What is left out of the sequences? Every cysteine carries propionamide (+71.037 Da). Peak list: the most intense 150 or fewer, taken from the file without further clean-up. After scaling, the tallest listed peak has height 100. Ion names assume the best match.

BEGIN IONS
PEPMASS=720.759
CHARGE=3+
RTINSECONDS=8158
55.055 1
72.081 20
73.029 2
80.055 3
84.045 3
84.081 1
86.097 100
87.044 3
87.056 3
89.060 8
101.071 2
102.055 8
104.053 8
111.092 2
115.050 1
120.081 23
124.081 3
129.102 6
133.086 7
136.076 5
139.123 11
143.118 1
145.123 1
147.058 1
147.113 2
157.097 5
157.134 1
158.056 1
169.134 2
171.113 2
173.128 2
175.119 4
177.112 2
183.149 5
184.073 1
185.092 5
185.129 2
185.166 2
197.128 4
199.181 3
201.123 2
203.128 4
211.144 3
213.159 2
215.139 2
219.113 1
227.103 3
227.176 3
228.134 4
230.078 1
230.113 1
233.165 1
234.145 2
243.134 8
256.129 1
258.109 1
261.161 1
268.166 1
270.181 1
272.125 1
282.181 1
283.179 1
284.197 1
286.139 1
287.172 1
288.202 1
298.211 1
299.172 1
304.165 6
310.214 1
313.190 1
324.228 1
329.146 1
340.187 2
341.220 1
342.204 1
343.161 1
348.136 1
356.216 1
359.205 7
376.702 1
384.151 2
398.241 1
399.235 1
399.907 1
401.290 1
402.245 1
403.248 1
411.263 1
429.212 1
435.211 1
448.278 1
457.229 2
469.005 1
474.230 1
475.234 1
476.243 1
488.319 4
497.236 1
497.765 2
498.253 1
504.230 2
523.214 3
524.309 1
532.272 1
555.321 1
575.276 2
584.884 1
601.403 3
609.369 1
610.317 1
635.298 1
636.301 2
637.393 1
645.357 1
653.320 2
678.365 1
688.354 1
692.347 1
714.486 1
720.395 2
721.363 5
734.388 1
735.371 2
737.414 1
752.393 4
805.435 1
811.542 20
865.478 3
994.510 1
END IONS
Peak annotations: 86.10: immonium L/I; 72.08: immonium V; 811.54: y7; 243.13: internal LE; 102.06: immonium E; 183.15: internal PL-28; 175.12: y1; 488.32: y4; 752.39: b7; 211.14: internal PL; 523.21: b5-17; 601.40: y5; 227.10: internal PE; 865.48: b8; 199.18: internal LL-28; 84.05: immonium E-18; 87.06: immonium N; 227.18: internal LL; 735.37: b7-17; 185.17: internal LV-28; 215.14: internal LE-28; 201.12: internal LS; 636.30: b6-17; 173.13: internal LS-28; 101.07: a1; 340.19: internal LEP; 213.16: internal LV; 653.32: b6; 185.13: internal AL; 288.20: y2; 714.49: y6; 342.20: internal VLE; 324.23: internal PLL; 157.13: internal AL-28; 401.29: y3; 284.20: internal ALV; 734.39: b7-18; 411.26: internal PLLS; 356.22: internal LEL; 398.24: internal NALV; 299.17: internal NAL
Match: QPENALVLELLEPLLSIIR - fairly high
Modified residues: none
Elemental formula: C99H170N24O29
Theoretical neutral mass: 2159.2566 Da
Measured neutral mass: 2159.255 Da
Order taken from the database: Q1-L6, E9-E12

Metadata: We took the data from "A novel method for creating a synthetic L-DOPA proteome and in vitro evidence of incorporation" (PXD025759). The sample was prepared from Homo sapiens. The sample: strain: SH-SY5Y; material: cell lysate tryptic digest (pooled, untreated cells); treatment: none (unconverted control digest); dose: none. Peptides were generated by digestion with trypsin. Instrument = Q Exactive.